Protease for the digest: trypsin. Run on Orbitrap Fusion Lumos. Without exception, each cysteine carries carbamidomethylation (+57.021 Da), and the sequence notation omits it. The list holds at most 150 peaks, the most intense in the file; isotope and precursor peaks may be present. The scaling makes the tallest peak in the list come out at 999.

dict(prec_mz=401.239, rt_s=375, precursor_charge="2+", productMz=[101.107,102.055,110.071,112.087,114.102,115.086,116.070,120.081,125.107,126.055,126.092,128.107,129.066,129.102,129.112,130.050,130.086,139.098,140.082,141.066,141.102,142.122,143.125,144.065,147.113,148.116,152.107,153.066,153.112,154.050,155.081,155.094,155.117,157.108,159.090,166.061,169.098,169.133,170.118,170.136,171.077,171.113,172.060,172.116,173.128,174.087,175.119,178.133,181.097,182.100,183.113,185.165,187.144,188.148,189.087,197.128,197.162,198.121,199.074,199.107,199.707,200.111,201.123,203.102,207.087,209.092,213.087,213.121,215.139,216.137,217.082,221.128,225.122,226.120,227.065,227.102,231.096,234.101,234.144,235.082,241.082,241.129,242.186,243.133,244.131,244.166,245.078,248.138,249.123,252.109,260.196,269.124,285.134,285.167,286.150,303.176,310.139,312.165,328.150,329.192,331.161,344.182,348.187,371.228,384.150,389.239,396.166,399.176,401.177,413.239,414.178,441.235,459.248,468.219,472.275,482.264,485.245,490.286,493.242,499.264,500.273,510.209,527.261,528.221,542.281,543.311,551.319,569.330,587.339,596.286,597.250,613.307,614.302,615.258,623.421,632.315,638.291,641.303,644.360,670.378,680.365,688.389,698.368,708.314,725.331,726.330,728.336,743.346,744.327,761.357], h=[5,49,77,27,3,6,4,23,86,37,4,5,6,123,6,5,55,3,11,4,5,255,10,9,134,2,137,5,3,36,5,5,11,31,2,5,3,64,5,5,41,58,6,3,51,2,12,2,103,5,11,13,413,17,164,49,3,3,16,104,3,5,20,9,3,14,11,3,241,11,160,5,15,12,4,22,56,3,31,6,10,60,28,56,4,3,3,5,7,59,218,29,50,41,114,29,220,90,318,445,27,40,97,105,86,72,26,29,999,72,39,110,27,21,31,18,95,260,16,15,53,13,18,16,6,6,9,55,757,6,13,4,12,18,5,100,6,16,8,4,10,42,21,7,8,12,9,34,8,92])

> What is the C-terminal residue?
Residue: lysine (K).

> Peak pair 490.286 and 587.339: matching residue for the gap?
The spacing of 97.053 matches proline (P), whose residue mass is 97.053.

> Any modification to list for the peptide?
No, nothing to report.

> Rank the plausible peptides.
LTPTELK, probability 99%

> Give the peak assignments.
101.11 immonium K | 102.06 immonium E | 129.10 y1-18 | 130.09 y1-17 | 147.11 y1 | 148.12 y1 iso1 | 187.14 a2 | 188.15 a2 iso1 | 197.13 b2-18 | 215.14 b2 | 242.19 y2-18 | 260.20 y2 | 285.17 y5-18^2 | 310.14 internal PTE-18 | 328.15 internal PTE | 344.18 internal TEL | 371.23 y3-18 | 389.24 y3 | 413.24 b4 | 441.24 internal PTEL | 472.28 y4-18 | 490.29 y4 | 542.28 b5 | 569.33 y5-18 | 587.34 y5 | 670.38 y6-18 | 688.39 y6

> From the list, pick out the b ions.
b2, b4 and b5.

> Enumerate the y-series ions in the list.
y1, y2, y3, y4, y5 and y6.

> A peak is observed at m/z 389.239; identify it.
The peak at m/z 389.239 is assigned to y3, which represents the last 3 residues (ELK), charge 1+.